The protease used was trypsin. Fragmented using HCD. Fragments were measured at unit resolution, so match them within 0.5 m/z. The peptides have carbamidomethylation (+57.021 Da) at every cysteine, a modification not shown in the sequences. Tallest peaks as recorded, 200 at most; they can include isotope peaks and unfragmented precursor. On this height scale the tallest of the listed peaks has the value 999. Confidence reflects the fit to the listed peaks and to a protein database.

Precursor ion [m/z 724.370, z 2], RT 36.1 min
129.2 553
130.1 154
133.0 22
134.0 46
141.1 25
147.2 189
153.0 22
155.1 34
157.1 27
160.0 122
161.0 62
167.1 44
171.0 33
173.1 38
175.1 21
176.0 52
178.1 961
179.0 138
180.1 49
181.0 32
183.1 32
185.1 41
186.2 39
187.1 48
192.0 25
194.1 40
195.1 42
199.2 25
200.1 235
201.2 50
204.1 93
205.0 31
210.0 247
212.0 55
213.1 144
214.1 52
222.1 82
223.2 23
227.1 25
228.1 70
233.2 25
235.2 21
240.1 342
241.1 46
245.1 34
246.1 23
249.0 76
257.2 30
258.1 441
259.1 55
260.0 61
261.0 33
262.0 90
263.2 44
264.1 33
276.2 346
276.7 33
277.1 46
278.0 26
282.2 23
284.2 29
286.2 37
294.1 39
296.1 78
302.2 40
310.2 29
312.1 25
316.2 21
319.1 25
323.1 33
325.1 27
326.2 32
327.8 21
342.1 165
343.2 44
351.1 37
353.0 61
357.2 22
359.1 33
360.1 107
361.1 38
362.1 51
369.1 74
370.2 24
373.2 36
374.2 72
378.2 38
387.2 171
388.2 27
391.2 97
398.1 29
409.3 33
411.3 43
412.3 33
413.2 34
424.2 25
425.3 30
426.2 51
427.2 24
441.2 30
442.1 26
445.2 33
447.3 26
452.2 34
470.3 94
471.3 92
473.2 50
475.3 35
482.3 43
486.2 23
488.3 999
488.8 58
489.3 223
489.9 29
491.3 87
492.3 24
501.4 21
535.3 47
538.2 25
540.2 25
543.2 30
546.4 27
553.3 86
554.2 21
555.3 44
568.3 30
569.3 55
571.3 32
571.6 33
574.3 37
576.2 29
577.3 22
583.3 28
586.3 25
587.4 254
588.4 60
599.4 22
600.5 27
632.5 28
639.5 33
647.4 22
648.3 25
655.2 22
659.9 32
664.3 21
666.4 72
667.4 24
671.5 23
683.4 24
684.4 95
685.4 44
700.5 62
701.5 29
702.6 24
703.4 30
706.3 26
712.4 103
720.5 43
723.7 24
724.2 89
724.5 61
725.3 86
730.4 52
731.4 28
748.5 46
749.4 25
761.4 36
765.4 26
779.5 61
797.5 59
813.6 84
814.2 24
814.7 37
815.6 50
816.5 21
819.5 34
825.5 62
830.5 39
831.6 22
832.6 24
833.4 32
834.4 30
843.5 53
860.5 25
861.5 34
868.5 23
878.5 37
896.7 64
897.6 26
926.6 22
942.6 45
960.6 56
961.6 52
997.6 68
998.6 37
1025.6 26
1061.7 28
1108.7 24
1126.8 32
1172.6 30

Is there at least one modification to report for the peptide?
Yes (oxidation on M5).

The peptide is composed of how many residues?
12 amino acid residues.

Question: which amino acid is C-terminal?
Lysine, symbol K.

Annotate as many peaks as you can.
y1-18 = 129.2, y1 = 147.2, b2-18 = 240.1, b2 = 258.1, y2 = 276.2, b3 = 387.2, b3+i = 388.2, y3 = 391.2, b4-18 or y4-18 = 470.3, y4 or b4 = 488.3, y5 = 587.4, y5+i = 588.4, b6 = 748.5, b6+i = 749.4, y7 = 813.6, b7 = 861.5

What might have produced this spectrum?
{"EKETM[Oxidation]IIVPDEK": "98%"}

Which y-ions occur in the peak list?
y1, y2, y3, y5 and y7.

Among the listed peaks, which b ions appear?
b2, b3, b6 and b7.

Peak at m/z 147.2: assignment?
The annotation at m/z 147.2 is y1, which stands for the last residue (K), charge 1+.

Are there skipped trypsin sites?
Yes: after K2 (1 in all).